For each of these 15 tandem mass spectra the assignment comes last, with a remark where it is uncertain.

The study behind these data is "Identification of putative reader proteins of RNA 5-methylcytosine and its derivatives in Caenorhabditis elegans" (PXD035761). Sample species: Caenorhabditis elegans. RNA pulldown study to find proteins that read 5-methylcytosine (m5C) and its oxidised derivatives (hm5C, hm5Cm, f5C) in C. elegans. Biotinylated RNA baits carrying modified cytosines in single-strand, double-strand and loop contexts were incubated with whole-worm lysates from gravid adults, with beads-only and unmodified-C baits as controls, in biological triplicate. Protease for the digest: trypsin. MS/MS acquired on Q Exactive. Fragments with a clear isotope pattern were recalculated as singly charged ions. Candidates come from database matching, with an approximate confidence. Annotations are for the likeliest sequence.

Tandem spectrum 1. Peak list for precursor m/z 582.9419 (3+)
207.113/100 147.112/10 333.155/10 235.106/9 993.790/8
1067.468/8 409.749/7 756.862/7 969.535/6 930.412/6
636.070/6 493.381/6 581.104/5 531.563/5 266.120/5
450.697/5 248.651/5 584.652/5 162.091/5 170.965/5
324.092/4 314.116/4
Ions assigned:
147.112: y1
207.113: a2
235.106: b2
333.155: int FAN
930.412: y7
1067.468: y8
Suggested sequence: SFANFLHQEYESFK
Confidence: highly likely, 90%
Modified residues: none | Bonds covered: 4 of 13

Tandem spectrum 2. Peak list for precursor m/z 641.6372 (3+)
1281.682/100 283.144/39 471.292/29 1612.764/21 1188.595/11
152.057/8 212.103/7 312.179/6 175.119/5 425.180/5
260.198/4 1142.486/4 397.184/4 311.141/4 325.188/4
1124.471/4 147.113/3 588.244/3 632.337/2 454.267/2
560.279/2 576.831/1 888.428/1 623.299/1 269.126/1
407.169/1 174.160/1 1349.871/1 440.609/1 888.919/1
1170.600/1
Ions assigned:
147.113: y1
212.103: int PN
260.198: y2
283.144: a2
311.141: b2
325.188: int PNL
425.180: int GETH
454.267: y4-NH3
471.292: y4
888.428: y16(2+)
1188.595: y11
1612.764: y15
Suggested sequence: FYGETHPTSDMSVPNLK
Confidence: highly likely, 90%
Modified residues: none | Bonds covered: 6 of 16

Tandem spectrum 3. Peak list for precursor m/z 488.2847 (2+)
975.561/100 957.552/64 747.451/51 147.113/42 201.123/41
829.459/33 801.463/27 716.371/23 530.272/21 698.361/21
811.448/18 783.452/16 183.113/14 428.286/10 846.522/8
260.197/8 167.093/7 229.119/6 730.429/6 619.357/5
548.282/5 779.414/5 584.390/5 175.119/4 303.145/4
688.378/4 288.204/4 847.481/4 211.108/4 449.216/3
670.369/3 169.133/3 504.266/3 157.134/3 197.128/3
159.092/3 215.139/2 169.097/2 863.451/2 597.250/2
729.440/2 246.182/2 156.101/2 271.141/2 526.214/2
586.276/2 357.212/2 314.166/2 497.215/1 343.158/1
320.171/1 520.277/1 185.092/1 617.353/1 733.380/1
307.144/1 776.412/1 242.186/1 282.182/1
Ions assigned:
147.113: y1
169.097: int PA
201.123: a2
211.108: b2-H2O
229.119: b2
242.186: y2-H2O
260.197: y2
282.182: int PAL
314.166: b5-H2O(2+)
320.171: int YR
428.286: y4
530.272: b4-H2O
548.282: b4
584.390: y5
688.378: a6
698.361: b6-H2O
716.371: b6
730.429: y6-NH3
747.451: y6
801.463: a7
811.448: b7-H2O
829.459: b7
846.522: y7
975.561: p
Suggested sequence: EVYRPALK
Confidence: almost certain, 99%
Modified residues: none | Bonds covered: 6 of 7

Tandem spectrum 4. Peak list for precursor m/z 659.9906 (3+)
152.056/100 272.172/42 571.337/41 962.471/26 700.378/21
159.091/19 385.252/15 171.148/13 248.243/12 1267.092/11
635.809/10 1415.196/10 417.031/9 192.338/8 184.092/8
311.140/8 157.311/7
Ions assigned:
159.091: immonium W
171.148: a2
272.172: y2
385.252: y3
571.337: y4
700.378: y5
962.471: y7
Suggested sequence: VVEQGTSSEVDFEWIPR
Confidence: highly likely, 90%
Modified residues: none | Bonds covered: 5 of 16

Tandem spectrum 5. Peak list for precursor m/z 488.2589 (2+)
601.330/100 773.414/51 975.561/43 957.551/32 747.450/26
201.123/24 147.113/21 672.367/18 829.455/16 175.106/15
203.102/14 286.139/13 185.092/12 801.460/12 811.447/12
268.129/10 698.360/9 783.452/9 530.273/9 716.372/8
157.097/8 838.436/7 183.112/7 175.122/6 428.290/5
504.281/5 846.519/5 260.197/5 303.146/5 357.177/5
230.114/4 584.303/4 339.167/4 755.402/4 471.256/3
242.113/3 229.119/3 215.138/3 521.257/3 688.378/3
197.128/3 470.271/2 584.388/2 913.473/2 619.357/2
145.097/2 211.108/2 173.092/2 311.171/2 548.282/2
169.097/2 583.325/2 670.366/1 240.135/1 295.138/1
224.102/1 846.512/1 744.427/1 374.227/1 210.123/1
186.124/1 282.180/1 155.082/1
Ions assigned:
145.097: int TA-CO
155.082: int TA-H2O
169.097: int AP
173.092: int TA
175.106: a2
175.122: y1
183.112: int SL-H2O
185.092: b2-H2O
201.123: int SL
203.102: b2
286.139: b3-H2O
357.177: b4-H2O
504.281: y4
583.325: y5-H2O
584.303: y5-NH3
601.330: y5
672.367: b7
755.402: y7-H2O
773.414: y7
Suggested sequence: TTTAPSLER
Confidence: almost certain, 99%
Modified residues: none | Bonds covered: 5 of 8

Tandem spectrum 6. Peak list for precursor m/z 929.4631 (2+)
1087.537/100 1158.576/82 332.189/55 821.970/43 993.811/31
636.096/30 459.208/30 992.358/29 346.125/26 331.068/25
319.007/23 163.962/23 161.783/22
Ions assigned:
332.189: y3
346.125: int TED
459.208: b4
1087.537: y10
1158.576: y11
Suggested sequence: LTEDLQAAEEQNLAANK
Confidence: highly likely, 90%
Modified residues: none | Bonds covered: 4 of 16

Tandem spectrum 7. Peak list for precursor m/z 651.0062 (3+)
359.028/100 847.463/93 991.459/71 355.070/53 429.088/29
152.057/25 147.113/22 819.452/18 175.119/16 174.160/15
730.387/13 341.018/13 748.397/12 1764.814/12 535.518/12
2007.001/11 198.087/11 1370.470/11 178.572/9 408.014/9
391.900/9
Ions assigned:
147.113: y1
730.387: b6-H2O
748.397: b6
847.463: b7
991.459: y9
Suggested sequence: YREVISVLGDDSEEVLK
Confidence: highly likely, 90%
Modified residues: none | Bonds covered: 4 of 16

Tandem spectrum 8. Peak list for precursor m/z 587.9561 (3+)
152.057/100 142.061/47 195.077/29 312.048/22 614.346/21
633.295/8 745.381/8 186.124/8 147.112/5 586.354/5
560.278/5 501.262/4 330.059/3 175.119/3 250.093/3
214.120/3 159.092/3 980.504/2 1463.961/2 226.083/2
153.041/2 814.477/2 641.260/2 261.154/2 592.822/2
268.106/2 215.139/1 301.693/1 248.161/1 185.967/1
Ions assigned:
147.112: y1
159.092: immonium W
261.154: y2
501.262: b5
614.346: b6
633.295: y5
745.381: b7
Suggested sequence: RVMGGLMQQQGEWNK
Confidence: highly likely, 90%
Modified residues: none | Bonds covered: 6 of 14

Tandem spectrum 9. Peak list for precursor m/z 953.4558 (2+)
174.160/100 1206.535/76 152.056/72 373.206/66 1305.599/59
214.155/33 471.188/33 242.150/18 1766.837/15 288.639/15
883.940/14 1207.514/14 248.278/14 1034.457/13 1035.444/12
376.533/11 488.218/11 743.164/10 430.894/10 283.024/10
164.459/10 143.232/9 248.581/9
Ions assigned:
214.155: a2
242.150: b2
373.206: y3
471.188: b4-NH3
488.218: b4
1034.457: y9
1206.535: y11
1305.599: y12
Suggested sequence: QLMDIVTASSNNMQPEK
Confidence: highly likely, 90%
Modified residues: none | Bonds covered: 6 of 16

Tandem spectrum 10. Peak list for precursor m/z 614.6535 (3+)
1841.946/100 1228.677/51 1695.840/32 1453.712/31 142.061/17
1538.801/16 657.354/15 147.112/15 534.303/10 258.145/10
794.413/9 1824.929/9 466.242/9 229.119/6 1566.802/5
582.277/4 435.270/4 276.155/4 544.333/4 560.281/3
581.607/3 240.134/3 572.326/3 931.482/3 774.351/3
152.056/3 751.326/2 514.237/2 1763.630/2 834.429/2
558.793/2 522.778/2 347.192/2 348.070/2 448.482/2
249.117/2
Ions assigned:
147.112: y1
258.145: y2-H2O
276.155: y2
834.429: y14-H2O(2+)
1228.677: y10
1453.712: b12
1538.801: y13-H2O
1566.802: b13
1695.840: b14
1841.946: p
Suggested sequence: REQAEINDRLNNLEK
Confidence: more likely than not, 80%
Other candidates: something else - less likely, 20%

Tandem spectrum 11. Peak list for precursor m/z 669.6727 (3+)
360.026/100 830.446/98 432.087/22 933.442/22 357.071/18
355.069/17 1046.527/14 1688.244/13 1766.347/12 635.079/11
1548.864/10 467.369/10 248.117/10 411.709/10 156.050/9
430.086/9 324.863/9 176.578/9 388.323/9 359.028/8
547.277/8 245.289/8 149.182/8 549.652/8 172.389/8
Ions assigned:
830.446: y7
933.442: b8
1046.527: b9
Suggested sequence: SLRDFADQLMPLVNMEK
Confidence: about even, 60%
Other candidates: something else - about even, 40%

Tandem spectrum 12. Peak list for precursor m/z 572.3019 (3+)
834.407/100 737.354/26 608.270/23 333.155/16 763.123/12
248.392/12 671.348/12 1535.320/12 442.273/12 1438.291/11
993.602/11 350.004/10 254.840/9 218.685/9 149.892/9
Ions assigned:
333.155: b3
671.348: b7
737.354: y7
834.407: y8
Suggested sequence: FNAIAPGPIPTEGAFGR
Confidence: highly likely, 90%
Modified residues: none | Bonds covered: 4 of 16

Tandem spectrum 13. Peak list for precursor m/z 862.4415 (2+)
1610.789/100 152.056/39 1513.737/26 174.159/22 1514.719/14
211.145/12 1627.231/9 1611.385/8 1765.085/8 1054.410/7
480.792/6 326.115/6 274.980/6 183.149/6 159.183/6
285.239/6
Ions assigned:
183.149: a2
211.145: b2
1513.737: y13
1610.789: y14
Suggested sequence: LPPTYQC(+57.02)LMTSATLK
Confidence: about even, 60%
Other candidates: something else - about even, 40%

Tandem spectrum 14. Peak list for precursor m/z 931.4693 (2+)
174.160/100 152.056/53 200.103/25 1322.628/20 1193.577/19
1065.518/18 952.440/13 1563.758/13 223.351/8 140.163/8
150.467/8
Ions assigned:
200.103: b2
952.440: y8
1065.518: y9
1193.577: y10
1322.628: y11
1563.758: y13
Suggested sequence: AQVQLEQITTDLSMER
Confidence: highly likely, 90%
Modified residues: none | Bonds covered: 6 of 15

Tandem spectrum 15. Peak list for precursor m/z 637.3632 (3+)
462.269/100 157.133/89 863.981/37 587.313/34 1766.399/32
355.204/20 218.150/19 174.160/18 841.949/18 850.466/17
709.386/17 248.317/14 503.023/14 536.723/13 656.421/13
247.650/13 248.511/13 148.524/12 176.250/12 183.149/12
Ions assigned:
157.133: a2
218.150: y2
462.269: y4
Suggested sequence: ALPVREVQEAELLPFAK
Confidence: about even, 60%
Other candidates: something else - about even, 40%